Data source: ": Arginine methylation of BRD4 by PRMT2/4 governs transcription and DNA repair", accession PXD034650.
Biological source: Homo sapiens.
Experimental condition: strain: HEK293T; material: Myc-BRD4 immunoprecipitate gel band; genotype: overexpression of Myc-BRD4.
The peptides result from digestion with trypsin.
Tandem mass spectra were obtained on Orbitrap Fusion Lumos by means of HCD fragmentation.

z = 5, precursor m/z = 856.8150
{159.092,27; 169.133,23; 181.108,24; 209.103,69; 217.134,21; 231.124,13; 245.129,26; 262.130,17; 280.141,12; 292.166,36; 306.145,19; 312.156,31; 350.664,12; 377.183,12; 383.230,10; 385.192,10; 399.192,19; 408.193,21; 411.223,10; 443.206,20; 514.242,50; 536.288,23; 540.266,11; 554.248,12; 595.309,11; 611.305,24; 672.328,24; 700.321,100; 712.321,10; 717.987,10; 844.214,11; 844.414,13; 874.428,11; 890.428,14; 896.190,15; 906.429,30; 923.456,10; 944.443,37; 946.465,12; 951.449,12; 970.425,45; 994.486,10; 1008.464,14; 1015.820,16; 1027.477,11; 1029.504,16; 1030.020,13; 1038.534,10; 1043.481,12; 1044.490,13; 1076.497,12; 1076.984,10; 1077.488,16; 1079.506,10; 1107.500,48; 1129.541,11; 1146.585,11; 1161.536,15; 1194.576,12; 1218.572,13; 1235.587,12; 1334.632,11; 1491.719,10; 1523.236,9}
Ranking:
1. HAAYAWPFYKPVDVEALGLHDYC[Carbamidomethyl]DIIKHPM[Oxidation]DM[Dioxidation]STIK 0.35
2. another sequence or form 0.65
Measured neutral mass: 4279.039 Da
Annotation: b6 700.321, b2 209.103, b5 514.242, b9 1107.500, y8 970.425, b8 944.443, int(YK) 292.166, int(PVD) 312.156, y8-CH4SO 906.429, immonium W 159.092, int(PF) 245.129, a6 672.328, a2 181.108, y5 611.305, int(PFYK) 536.288, int(PFY) 408.193, int(PF-CO) 217.134, b4 443.206, b7^2 399.192, int(AAY) 306.145, b3-H2O 262.130, b26^3 1015.820, y19^2 1161.536, b10-NH3 1218.572, y9-CH4SO M+1 1044.490, y17^2 1076.497, b6^2 350.664, y9-CH4SO 1043.481, b10 1235.587, b9^2 554.248, int(AAYA) 377.183, b3 280.141, int(PVDVE) 540.266, y19-CH4SO^2 1129.541, int(PVDV) 411.223, y17^3 717.987, a9 1079.506, b16^2 923.456, b26^2 1523.236